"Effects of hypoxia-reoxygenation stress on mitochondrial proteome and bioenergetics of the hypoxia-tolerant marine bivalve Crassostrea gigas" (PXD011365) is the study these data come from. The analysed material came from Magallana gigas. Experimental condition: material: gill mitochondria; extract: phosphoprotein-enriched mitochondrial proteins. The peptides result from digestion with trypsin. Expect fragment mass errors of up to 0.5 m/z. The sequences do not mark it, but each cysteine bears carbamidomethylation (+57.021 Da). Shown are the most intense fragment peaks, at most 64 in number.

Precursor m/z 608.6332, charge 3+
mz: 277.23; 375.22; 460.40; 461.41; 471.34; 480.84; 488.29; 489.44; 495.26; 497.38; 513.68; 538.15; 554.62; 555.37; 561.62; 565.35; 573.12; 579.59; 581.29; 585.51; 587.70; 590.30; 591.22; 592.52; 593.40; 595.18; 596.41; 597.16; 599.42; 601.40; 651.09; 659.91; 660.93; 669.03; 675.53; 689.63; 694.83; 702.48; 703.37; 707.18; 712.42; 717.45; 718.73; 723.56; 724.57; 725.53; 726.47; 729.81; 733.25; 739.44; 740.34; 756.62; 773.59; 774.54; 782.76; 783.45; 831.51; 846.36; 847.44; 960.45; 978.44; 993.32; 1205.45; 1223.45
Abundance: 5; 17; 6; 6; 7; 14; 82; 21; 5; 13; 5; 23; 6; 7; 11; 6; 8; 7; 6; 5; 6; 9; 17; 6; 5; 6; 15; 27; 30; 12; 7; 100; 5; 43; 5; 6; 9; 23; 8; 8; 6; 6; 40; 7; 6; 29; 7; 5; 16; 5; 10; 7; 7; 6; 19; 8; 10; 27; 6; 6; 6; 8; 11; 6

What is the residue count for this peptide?
Residues: 15.

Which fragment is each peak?
y3 at 375.22, y4 at 488.29, y5 at 601.40, y6 at 702.48, y7 at 831.51, y8 at 978.44, b6 at 733.25, b7 at 846.36, b8 at 993.32, b8^2+ at 497.38, b9^2+ at 561.62, b10 at 1223.45, b11^2+ at 669.03, b12^2+ at 725.53, y4-17 at 471.34, y8-18^2+ at 480.84, b11-18^2+ at 659.91, a5 at 590.30, b13^2+ or y13-18^2+ at 782.76, y4 iso1 at 489.44, y6 iso1 at 703.37, b7 iso1 at 847.44

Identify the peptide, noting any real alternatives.
LQESCDIFETIINNK (confidence 99%)

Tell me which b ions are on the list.
b6, b7, b8, b9, b10, b11 and b12.

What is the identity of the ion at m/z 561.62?
The peak at m/z 561.62 comes from b9^2+, that is, the first 9 residues (LQESCDIFE), charge 2+.

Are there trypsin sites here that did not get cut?
None.